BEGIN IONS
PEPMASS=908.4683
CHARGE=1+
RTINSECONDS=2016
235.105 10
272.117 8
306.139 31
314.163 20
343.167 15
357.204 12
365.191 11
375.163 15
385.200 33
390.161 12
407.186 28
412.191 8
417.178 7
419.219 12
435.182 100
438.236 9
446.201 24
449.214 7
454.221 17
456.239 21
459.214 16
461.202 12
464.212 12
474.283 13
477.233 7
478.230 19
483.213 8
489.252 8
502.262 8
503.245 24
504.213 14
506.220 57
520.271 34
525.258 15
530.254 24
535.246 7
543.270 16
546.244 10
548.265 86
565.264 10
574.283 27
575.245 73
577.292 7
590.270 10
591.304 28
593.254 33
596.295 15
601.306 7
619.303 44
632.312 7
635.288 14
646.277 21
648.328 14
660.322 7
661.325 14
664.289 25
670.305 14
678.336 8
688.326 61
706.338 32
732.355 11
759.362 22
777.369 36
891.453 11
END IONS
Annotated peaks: y5 at 474.283, b2 at 235.105, b3 at 306.139, b4 at 435.182, b5 at 548.265, b6 at 619.303, b7 at 706.338, b8 at 777.369, b5-H2O at 530.254, b7-H2O at 688.326, b8-H2O at 759.362, a4 at 407.186, a5 at 520.271, a6 at 591.304, a7 at 678.336, internal AAE at 272.117, internal AEI at 314.163, internal AAEI at 385.200
Ranking:
1. YAAEIASAL, very high
Mods: none | Share of listed intensity explained: 46% | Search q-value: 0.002 | Residues the ladder does not order: Y1-A2

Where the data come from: The analysed material came from Homo sapiens. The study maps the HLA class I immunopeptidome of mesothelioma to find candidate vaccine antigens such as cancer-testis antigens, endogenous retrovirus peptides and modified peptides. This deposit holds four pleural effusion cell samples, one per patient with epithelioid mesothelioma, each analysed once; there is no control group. Sample details: material: pleural effusion cells; clinical group: epithelioid malignant pleural mesothelioma; extract: HLA class I peptides (W6/32 immunoprecipitation). Data were acquired on peptides that had not been treated with a protease. Acquisition instrument: Bruker Daltonics timsTOF series.